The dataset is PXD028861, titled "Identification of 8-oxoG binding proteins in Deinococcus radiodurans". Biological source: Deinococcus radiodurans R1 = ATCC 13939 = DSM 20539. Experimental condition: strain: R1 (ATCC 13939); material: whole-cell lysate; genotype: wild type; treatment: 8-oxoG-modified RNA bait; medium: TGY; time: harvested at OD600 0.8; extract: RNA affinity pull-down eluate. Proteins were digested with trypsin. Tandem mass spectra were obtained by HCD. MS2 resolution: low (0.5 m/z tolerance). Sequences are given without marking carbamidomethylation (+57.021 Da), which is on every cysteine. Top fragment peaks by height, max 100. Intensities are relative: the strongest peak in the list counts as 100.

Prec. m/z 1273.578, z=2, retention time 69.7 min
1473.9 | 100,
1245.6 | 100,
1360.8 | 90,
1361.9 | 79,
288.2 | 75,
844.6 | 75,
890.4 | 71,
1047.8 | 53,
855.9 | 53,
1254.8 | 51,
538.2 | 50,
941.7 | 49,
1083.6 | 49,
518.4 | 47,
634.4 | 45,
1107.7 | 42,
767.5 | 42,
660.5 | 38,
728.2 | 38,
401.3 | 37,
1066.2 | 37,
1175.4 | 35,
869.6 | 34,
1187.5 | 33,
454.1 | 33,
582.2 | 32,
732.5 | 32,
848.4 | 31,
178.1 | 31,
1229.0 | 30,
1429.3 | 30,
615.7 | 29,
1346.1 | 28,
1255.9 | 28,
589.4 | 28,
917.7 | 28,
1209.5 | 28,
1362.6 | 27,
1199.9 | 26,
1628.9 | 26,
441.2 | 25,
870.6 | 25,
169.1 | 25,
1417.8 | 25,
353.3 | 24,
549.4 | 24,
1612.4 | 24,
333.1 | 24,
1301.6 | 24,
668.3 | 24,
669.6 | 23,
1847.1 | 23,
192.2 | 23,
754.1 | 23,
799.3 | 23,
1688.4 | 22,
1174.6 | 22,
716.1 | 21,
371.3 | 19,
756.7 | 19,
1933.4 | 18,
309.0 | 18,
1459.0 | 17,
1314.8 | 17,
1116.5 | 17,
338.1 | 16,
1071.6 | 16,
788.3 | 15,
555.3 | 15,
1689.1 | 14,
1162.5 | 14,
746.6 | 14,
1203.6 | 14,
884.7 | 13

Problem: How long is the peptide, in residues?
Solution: Residues: 24.

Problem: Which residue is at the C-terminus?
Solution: Arginine [R].

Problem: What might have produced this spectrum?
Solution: LTGEVDEDDVLDAQEEQAAGQSAR
Assignment confidence: very strong, 99%
Could also be: none found

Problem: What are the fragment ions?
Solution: 1473.9: y14; 1245.6: y12; 1360.8: y13; 1361.9: y13 iso1; 844.6: y16^2; 518.4: y5; 660.5: y7; 401.3: b4; 589.4: y6; 917.7: y9; 333.1: y3; 1301.6: b12; 1174.6: y11; 788.3: y8

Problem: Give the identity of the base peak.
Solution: Ion y14 is the peak at m/z 1473.9: the last 14 residues (LDAQEEQAAGQSAR), charge 1+.

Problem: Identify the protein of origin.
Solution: Uncharacterized protein DR_0269 (DR_0269, Q9RXP1), residues 61 to 84.

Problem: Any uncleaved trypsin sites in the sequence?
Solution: It has none.